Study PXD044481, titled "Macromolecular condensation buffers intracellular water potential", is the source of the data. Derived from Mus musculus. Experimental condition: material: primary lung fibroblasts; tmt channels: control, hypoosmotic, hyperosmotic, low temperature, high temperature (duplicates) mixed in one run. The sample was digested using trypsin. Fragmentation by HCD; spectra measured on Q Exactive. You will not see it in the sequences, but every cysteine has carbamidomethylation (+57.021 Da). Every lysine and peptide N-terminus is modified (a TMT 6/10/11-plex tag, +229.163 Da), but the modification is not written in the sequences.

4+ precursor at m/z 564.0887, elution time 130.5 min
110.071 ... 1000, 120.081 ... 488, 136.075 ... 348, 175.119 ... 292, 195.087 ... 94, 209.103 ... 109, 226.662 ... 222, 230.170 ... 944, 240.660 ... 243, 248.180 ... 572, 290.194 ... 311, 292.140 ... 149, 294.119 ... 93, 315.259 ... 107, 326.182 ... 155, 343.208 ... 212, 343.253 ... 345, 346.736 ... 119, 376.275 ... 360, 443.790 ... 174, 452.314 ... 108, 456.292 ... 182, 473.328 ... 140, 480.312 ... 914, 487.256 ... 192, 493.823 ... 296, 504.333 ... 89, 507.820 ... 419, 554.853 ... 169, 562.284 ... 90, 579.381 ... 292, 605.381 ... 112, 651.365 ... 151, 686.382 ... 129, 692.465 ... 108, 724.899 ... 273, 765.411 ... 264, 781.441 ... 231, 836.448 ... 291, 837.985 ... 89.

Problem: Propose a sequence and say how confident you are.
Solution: LHVLLFKEETEIPAR (99%)

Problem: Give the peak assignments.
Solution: 110.071 imm(H) | 120.081 imm(F) | 175.119 y1+ | 230.170 cleaved tag | 240.660 b2++ | 290.194 b3++ | 315.259 a1+ | 326.182 y3-NH3+ | 343.208 y3+ | 343.253 b1+ | 346.736 b4++ | 452.314 a2+ | 456.292 y4+ | 480.312 b2+ | 579.381 b3+ | 651.365 y9++ | 686.382 y6+ | 692.465 b4+ | 724.899 y10++ | 781.441 y11++ | 837.985 y12++